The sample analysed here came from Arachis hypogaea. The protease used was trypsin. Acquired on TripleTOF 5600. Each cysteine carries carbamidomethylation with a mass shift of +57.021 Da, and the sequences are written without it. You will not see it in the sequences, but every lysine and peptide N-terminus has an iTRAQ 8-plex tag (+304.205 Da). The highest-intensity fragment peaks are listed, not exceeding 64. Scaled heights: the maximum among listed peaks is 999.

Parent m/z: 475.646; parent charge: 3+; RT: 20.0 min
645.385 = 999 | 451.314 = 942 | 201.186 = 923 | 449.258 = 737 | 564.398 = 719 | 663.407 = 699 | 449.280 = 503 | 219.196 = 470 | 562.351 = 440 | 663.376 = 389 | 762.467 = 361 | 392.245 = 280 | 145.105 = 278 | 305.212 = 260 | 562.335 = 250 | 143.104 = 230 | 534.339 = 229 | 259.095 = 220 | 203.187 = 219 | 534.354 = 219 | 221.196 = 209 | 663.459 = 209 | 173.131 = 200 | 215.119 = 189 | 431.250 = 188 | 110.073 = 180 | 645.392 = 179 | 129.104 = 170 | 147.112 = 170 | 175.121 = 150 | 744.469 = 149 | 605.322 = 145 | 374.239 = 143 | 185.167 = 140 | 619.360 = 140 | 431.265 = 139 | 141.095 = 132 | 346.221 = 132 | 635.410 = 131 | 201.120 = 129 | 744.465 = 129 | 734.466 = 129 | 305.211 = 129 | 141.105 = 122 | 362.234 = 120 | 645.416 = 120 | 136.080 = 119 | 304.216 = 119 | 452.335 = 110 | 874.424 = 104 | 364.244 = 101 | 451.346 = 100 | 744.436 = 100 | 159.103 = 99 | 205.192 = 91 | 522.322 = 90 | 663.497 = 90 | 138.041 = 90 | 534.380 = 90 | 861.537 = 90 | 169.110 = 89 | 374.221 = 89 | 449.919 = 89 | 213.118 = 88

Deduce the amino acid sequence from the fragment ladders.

The neutral mass calculated from the precursor m/z 475.646 and charge 3+ is 1423.916 Da.

y series, reading in from the C-terminus, initial value water plus a proton (19.018):
y1 451.314: +432.296 = K(+304.21)
y2 564.398: +113.084 = L/I
y3 663.459: +99.061 = V
From the final y ion to the whole peptide (MH+): 761.46 = a gap of unknown composition

b series, read from the N-terminus, beginning at a proton (1.007):
b1 392.245: +391.238 = S with the terminal +304.21
b2 449.258: +57.013 = G
b3 562.351: +113.093 = L/I
b4 663.407: +101.056 = T
b5 762.467: +99.060 = V
b6 861.537: +99.070 = V
What is left from the last b ion to MH+ less water: 545.38 = a mass that would fit K(+304.21) + L/I

Record: peptide SGITVVLK, matched; mass 1423.922 Da, calculated. Caveat: nothing in these steps tells L from I.

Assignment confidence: almost certain, 99%
Ions assigned: cleaved tag 305.212, a1 364.244, b1 392.245, b2-H2O 431.250, b2 449.258, y1 451.314, a3 534.354, b3 562.351, y2 564.398, b4-H2O 645.385, b4 663.407, y3 663.459, b5-H2O 744.465, b5 762.467, b6 861.537